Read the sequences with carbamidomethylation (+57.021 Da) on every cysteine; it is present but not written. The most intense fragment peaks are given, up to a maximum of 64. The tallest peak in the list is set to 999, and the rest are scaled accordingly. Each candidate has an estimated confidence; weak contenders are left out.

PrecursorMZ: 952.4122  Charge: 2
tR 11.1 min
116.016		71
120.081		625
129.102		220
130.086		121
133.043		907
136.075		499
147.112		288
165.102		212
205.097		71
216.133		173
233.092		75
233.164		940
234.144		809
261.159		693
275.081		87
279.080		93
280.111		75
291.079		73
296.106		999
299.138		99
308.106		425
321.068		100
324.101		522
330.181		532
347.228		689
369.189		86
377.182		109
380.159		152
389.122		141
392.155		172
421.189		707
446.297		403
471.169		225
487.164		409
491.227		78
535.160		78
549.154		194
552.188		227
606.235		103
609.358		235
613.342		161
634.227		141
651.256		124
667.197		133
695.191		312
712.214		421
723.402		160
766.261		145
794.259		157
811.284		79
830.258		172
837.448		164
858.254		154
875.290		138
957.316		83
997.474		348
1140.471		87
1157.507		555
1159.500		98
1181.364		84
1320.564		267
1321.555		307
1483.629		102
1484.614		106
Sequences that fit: {"IFCYYCCNNYVLSK": "high, 99%"}
Monoisotopic mass: 1902.8103 Da
Precursor mass error: -0.2 ppm
Explained intensity: 74%
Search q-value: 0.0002
Fragment matches: 120.081 -> Imm-F, 129.102 -> y1-H2O, 130.086 -> y1-NH3, 133.043 -> Imm-C(cam), 136.075 -> Imm-Y, 147.112 -> y1, 216.133 -> y2-H2O, 233.164 -> a2, 234.144 -> y2, 261.159 -> b2, 275.081 -> int. CN, 280.111 -> int. FC-CO, 296.106 -> int. CY-CO, 308.106 -> int. FC, 321.068 -> int. CC, 324.101 -> int. CY, 347.228 -> y3, 377.182 -> int. NYV, 389.122 -> int. CNN, 392.155 -> int. NNY, 421.189 -> b3, 446.297 -> y4, 471.169 -> int. FCY, 487.164 -> int. CYY, 491.227 -> int. NNYV, 549.154 -> int. CCNN, 552.188 -> int. CNNY, 609.358 -> y5, 723.402 -> y6, 837.448 -> y7, 997.474 -> y8, 1140.471 -> y9-NH3, 1157.507 -> y9, 1320.564 -> y10, 1483.629 -> y11

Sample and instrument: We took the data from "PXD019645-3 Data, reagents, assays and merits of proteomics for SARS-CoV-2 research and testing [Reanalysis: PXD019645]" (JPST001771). Experimental condition: material: cells. The sample was digested using trypsin. Spectra were acquired on Orbitrap Fusion Lumos.